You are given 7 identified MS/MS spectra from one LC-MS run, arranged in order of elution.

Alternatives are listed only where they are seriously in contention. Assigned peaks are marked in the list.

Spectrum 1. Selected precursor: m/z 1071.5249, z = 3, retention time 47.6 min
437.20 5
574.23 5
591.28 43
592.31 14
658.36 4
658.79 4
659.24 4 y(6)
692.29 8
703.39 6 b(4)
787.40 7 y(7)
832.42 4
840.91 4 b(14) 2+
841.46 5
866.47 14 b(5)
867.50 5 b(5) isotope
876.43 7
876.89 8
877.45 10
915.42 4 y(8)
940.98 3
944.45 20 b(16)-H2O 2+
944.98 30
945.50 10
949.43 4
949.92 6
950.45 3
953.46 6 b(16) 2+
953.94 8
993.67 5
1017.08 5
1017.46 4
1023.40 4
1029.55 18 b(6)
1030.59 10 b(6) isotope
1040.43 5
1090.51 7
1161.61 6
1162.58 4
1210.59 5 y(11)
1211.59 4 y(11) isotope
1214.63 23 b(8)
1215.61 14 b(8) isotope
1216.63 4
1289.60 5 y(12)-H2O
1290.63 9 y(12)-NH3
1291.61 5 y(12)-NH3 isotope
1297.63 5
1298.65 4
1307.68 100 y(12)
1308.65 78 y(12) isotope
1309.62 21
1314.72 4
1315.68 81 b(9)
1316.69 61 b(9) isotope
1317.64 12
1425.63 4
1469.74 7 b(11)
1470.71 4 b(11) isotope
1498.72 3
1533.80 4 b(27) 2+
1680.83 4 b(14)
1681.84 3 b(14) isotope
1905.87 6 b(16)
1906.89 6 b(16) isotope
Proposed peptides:
1) [TMTpro]-QQAAYYGQTPGPGGPQPPPTQQGQQQAQ | 0.90
Mass error: -2.4 ppm; Bonds covered: 13 of 27; From protein: Far upstream element-binding protein 2 (KHSRP, Q92945)

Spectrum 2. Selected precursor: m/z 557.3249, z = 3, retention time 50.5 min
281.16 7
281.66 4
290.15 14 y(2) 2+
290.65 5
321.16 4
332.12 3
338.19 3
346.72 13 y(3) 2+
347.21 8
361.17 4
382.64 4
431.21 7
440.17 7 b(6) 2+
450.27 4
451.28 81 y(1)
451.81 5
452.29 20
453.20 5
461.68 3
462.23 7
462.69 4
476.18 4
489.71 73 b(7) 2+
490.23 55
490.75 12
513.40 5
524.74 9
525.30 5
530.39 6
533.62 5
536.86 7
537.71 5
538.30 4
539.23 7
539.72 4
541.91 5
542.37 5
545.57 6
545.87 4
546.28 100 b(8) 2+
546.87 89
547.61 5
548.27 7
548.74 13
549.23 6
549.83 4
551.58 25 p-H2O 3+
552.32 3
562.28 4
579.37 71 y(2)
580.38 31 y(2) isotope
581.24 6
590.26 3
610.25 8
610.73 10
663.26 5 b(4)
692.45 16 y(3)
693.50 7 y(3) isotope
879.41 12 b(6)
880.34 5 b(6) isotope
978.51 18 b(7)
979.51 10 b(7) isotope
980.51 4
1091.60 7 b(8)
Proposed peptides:
1) [TMTpro]-ESAATDVLQK[TMTpro] | 0.99
Mass error: -0.9 ppm; Bonds covered: 5 of 9; From protein: DnaJ homolog subfamily C member 11 (DNAJC11, Q9NVH1)

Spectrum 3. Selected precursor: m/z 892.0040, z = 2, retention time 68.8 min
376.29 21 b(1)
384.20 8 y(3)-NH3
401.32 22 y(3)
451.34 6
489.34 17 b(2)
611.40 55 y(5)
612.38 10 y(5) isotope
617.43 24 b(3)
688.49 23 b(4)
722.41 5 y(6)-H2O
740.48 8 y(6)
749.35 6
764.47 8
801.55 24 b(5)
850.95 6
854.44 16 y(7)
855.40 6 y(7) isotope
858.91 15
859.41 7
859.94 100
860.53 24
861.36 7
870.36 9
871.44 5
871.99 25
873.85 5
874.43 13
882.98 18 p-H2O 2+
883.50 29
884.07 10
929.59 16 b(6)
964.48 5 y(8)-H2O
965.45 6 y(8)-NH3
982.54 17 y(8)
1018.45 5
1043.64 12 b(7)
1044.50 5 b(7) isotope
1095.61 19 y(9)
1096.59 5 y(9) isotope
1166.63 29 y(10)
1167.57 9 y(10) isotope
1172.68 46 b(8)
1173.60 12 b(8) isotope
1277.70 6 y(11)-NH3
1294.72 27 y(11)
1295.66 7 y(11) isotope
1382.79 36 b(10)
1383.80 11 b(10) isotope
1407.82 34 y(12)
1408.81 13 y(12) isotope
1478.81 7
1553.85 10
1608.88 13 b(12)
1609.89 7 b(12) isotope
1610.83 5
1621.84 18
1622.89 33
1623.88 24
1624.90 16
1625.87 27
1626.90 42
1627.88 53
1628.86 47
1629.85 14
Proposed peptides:
1) [TMTpro]-ALQALQNEPIPER | 0.99
Mass error: -1.5 ppm; Bonds covered: 10 of 12; From protein: Double-stranded RNA-binding protein Staufen homolog 2 (STAU2, Q9NUL3)

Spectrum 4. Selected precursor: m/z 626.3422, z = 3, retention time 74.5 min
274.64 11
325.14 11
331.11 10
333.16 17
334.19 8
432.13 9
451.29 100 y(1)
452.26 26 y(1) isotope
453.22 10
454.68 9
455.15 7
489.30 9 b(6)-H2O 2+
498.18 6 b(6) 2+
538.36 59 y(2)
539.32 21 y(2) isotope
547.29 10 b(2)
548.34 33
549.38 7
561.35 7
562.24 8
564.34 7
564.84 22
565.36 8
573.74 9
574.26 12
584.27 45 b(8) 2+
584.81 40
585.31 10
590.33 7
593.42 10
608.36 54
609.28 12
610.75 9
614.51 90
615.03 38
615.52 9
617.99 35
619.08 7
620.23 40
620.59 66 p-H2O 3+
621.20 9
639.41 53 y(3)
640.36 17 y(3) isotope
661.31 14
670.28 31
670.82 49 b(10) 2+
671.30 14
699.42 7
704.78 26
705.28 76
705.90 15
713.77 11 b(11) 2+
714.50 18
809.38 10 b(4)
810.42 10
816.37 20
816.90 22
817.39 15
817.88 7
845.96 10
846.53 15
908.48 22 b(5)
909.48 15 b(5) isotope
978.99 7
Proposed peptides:
1) [TMTpro]-LEFDVSDGATSK[TMTpro] | 0.99
Mass error: -1.5 ppm; Bonds covered: 8 of 11; From protein: Transforming acidic coiled-coil-containing protein 3 (TACC3, Q9Y6A5)

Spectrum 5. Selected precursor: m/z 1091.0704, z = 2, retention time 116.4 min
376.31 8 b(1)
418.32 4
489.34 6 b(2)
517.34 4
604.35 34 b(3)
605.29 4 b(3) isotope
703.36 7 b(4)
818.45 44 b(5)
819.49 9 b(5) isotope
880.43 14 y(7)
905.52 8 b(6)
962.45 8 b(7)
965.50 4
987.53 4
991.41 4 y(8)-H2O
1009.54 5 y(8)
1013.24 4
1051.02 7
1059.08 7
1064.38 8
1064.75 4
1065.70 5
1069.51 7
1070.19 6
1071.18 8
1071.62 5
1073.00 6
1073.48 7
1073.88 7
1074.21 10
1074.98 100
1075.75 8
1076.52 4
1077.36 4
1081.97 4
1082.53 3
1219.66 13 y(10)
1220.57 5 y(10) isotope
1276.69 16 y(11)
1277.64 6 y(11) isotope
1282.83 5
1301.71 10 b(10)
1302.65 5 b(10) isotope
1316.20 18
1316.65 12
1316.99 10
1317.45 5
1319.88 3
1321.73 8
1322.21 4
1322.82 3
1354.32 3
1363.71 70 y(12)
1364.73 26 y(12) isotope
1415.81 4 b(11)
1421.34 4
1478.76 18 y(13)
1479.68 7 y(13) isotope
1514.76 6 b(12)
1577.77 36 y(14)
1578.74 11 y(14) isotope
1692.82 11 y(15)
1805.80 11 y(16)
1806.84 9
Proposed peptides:
1) [TMTpro]-ALDVDSGPLENVYESIR | 0.99
Mass error: -1.1 ppm; Bonds covered: 11 of 16; From protein: Lck-interacting transmembrane adapter 1 (LIME1, Q9H400)

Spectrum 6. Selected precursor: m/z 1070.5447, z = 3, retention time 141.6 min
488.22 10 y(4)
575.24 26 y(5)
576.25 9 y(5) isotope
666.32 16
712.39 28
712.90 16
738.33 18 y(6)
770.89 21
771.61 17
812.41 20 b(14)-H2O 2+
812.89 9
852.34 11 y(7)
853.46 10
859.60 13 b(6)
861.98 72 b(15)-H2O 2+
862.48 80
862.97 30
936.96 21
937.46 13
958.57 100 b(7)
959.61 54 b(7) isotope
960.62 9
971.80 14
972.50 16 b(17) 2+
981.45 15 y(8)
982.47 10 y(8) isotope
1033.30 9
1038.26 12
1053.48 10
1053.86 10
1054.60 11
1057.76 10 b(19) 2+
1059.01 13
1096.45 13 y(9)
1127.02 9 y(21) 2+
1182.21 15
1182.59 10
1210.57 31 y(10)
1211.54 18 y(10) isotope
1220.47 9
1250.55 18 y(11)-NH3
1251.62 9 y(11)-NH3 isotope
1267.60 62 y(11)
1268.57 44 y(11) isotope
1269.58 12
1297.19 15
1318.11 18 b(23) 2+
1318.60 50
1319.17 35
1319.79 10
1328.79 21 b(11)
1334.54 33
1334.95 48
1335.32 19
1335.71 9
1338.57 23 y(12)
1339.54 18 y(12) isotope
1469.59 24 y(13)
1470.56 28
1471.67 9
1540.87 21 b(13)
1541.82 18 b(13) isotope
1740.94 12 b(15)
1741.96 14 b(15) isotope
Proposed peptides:
1) [TMTpro]-VVALGDVPDGTLVTVMAGNDENYSAELR | 0.99
Mass error: -3.9 ppm; Bonds covered: 14 of 27; From protein: Runt-related transcription factor 1 (RUNX1, Q01196)

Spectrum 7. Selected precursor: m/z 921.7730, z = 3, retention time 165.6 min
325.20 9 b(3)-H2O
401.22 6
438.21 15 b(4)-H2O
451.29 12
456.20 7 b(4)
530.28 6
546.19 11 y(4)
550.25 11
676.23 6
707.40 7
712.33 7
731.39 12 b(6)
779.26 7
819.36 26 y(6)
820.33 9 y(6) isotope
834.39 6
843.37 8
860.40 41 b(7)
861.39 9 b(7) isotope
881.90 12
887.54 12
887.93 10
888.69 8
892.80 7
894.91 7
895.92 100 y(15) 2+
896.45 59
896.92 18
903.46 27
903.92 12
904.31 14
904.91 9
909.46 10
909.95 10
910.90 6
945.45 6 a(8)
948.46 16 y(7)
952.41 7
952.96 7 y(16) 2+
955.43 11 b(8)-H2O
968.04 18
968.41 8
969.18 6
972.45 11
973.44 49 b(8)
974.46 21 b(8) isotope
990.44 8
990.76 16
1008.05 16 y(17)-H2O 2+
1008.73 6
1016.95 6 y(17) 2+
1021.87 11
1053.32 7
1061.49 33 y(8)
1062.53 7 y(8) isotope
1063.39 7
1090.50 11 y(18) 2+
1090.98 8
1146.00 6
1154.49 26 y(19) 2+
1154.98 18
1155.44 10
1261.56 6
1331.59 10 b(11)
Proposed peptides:
1) [Acetyl]-AQTLQM[Oxidation]EIPNFGNSILEC[Carbamidomethyl]LNEQR | 0.99
Mass error: -1.2 ppm; Bonds covered: 10 of 22; From protein: Nucleus accumbens-associated protein 1 (NACC1, Q96RE7)

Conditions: In terms of species, the sample is from Homo sapiens. Proteins were proteolysed with trypsin. Fragmentation was carried out by CID. Fragments were measured at unit resolution, so match them within 0.5 m/z.